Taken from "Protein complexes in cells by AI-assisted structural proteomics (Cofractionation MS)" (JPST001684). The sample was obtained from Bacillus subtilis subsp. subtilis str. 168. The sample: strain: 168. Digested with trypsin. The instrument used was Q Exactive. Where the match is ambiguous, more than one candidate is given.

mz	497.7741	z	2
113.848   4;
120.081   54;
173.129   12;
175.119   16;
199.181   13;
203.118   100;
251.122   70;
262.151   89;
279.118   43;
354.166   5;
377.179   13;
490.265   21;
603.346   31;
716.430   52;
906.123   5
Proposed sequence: FMILLDSR
Posterior probability: 99%
Competing matches: none found
PTMs: none; Monoisotopic mass: 993.5317 Da; Precursor mass error: +1.9 ppm; Backbone bonds with an ion: 6 of 7; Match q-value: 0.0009; Source protein: Small ribosomal subunit protein uS4 (rpsD, P21466); Termini: one end was not made by the enzyme
Peak labels: 120.081 [imm. F], 175.119 [y1], 251.122 [a2], 262.151 [y2], 279.118 [b2], 377.179 [y3], 490.265 [y4], 603.346 [y5], 716.430 [y6]